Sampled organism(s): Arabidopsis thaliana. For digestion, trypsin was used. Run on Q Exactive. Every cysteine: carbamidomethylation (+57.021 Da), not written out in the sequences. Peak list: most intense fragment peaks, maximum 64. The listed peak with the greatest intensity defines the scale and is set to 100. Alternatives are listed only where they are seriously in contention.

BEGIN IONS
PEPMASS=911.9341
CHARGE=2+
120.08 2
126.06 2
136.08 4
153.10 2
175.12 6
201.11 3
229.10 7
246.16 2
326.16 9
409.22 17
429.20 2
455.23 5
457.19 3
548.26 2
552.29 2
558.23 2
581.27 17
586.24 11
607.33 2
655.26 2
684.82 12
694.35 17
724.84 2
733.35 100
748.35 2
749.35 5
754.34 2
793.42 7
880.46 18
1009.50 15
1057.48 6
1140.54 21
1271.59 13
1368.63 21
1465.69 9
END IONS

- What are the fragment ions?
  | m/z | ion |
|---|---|
| 120.08 | immonium F |
| 136.08 | immonium Y |
| 175.12 | y1 |
| 201.11 | internal-PM-CO |
| 229.10 | internal-PM |
| 246.16 | y2 |
| 326.16 | internal-PPM |
| 409.22 | y3 |
| 455.23 | b4 |
| 457.19 | internal-PPMM |
| 552.29 | b5 |
| 581.27 | y5 |
| 586.24 | internal-PPMME |
| 684.82 | y12(2+) |
| 694.35 | y6 |
| 724.84 | y13-NH3(2+) |
| 733.35 | y13(2+) |
| 793.42 | y7 |
| 880.46 | y8 |
| 1009.50 | y9 |
| 1140.54 | y10 |
| 1271.59 | y11 |
| 1368.63 | y12 |
| 1465.69 | y13 |

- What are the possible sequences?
  - [Gln->pyro-Glu]-QFVPPMMESVLGDYAR | 0.99